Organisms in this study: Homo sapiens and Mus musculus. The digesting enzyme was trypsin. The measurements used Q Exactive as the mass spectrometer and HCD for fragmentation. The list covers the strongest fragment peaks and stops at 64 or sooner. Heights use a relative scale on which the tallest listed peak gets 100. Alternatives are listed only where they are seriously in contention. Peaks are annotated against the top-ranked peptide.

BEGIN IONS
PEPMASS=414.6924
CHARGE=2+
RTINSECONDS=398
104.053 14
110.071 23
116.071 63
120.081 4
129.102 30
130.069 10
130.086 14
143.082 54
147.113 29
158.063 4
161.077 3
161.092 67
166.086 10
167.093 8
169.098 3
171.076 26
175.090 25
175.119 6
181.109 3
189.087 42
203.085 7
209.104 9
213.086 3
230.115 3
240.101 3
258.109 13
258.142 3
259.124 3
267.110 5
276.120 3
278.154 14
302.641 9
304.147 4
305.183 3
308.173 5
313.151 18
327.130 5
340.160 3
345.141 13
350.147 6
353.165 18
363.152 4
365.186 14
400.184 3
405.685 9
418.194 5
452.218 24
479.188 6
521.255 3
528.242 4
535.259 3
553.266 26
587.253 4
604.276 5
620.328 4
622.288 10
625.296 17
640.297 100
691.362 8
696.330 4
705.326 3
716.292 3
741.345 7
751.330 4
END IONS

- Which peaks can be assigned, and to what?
  y6 at 640.297, a2 at 161.092, b2 at 189.087, y1-H2O at 129.102, y1 at 147.113, b2-H2O at 171.076, y5 at 553.266, y4 at 452.218, y2 at 278.154, imm M at 104.053, y3 at 365.186, y1-NH3 at 130.086, b3-H2O at 258.109, y6-H2O at 622.288, p-H2O++ at 405.685, y7 at 741.345, STSS internal at 363.152, y5-H2O at 535.259, b3 at 276.120

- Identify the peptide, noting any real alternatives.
  STSTSSMK (confidence 99%)
Probably mixed in: HAVSEGTK (2+), giving b2 at 209.104, y3 at 305.183, b3 at 308.173, y5 at 521.255, y6 at 620.328, y7 at 691.362